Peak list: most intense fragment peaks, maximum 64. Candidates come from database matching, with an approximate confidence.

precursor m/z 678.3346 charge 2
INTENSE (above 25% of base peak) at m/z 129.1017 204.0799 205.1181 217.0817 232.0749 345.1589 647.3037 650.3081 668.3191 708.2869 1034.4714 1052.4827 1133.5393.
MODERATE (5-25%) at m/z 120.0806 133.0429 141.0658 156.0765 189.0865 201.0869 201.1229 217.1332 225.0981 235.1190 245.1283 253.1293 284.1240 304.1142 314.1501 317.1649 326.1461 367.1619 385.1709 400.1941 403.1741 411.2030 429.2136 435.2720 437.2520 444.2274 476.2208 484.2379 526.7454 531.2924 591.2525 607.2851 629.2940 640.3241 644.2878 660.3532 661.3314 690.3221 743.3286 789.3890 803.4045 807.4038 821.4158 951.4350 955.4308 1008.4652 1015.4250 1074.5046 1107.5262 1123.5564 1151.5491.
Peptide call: C(cam)AIVSHPADTVVS
Estimated probability: 0.99
PTMs: carbamidomethylation on C1
Formula: C57H94N16O20S
Monoisotopic mass: 1354.6551 Da
Backbone bonds with an ion: 7 of 12
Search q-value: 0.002
Termini: one end was not made by the enzyme
Order not fixed by the main ion series: C1-A2, S5-H6, P7-D9, V12-S13
Peaks accounted for:
133.0429	a1
189.0865	DT-CO internal
201.1229	TV internal
204.0799	a2
205.1181	y2
217.0817	DT internal
225.0981	SH internal
232.0749	b2
235.1190	HP internal
284.1240	PAD internal
317.1649	a3
345.1589	b3
385.1709	PADT internal
437.2520	IVSH internal
444.2274	b4
476.2208	b9(2+)
484.2379	PADTV internal
526.7454	b10(2+)
640.3241	a6
650.3081	b6-H2O
668.3191	b6
807.4038	y8-H2O
951.4350	b9
1034.4714	b10-H2O
1052.4827	b10
1123.5564	a11
1133.5393	b11-H2O
1151.5491	b11

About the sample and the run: Species sampled: Caenorhabditis elegans. The sample: strain: syp-4::ha(ie29); gfp::cosa-1(meIs8); genotype: HA-tagged SYP-4, GFP-tagged COSA-1; material: meiotic nuclei from germline; time: young adult (48 hours after L1); medium: peptone-enriched nematode growth medium with E. coli OP50; treatment: bait: anti-HA antibody (SYP-4::HA); extract: anti-HA immunoprecipitation, in-gel digestion. enzyme=chymotrypsin.